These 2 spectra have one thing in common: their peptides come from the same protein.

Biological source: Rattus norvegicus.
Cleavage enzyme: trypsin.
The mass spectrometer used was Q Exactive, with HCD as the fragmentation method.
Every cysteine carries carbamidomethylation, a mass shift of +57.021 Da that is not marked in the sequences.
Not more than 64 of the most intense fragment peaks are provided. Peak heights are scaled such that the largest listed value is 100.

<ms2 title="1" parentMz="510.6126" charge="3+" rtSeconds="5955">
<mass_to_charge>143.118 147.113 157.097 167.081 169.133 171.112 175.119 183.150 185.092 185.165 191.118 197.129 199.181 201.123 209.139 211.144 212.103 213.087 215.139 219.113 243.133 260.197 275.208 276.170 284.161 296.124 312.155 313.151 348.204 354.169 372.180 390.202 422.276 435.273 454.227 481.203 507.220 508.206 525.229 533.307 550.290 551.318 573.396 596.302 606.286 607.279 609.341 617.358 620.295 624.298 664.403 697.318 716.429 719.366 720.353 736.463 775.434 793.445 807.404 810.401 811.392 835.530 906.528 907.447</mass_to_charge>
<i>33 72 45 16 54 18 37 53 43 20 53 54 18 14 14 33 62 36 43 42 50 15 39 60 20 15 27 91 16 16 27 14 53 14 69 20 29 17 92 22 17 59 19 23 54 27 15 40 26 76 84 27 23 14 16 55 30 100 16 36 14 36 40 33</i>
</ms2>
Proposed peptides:
- PNTPDVLEIEFKK | 0.99
Identified fragments:
m/z 793.445: y6
m/z 525.229: b5
m/z 313.151: b3
m/z 664.403: y5
m/z 624.298: b6
m/z 147.113: y1
m/z 212.103: b2
m/z 276.170: int. FK
m/z 551.318: y4
m/z 606.286: b6-18
m/z 422.276: y3
m/z 243.133: int. LE
m/z 185.092: int. PD-28
m/z 215.139: int. LE-28
m/z 906.528: y7
m/z 275.208: y2
m/z 213.087: int. PD
m/z 775.434: y6-18
m/z 507.220: b5-18
m/z 312.155: int. PDV
m/z 596.302: a6
m/z 533.307: y4-18
m/z 508.206: b5-17
m/z 720.353: b7-17
m/z 296.124: b3-17
m/z 609.341: y10^2
m/z 390.202: int. IEF
m/z 719.366: b7-18

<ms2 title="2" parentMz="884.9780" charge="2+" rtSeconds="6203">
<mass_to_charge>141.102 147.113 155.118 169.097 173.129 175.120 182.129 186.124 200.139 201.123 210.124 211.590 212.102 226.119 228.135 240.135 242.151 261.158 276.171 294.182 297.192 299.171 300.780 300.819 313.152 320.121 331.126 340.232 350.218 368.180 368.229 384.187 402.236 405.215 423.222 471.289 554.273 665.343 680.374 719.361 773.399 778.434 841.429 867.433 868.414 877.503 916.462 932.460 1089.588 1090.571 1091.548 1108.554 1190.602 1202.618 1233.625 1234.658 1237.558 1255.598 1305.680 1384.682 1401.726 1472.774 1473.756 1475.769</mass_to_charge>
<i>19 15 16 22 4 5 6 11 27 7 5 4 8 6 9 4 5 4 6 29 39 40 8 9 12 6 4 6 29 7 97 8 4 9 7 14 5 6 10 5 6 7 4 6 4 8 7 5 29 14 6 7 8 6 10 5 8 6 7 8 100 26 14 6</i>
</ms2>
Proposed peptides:
- PAKAPNTPDVLEIEFK | 0.99
Identified fragments:
m/z 1401.726: y12
m/z 368.229: b4
m/z 297.192: b3
m/z 1089.588: y9
m/z 294.182: y2
m/z 350.218: b4-18
m/z 200.139: int. AK
m/z 1472.774: y13
m/z 169.097: b2
m/z 141.102: a2
m/z 147.113: y1
m/z 313.152: int. PNT
m/z 680.374: b7
m/z 405.215: y3-18
m/z 877.503: y7
m/z 212.102: int. PN
m/z 384.187: int. APNT
m/z 778.434: y6
m/z 423.222: y3
m/z 340.232: a4
m/z 276.171: y2-18
m/z 1475.769: b14

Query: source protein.
Argininosuccinate synthase (Ass1, P09034).

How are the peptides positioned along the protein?
PAKAPNTPDVLEIEFK (213-228), PNTPDVLEIEFKK (217-229).

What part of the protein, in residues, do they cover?
Out of 412 residues, 17; that is 4%.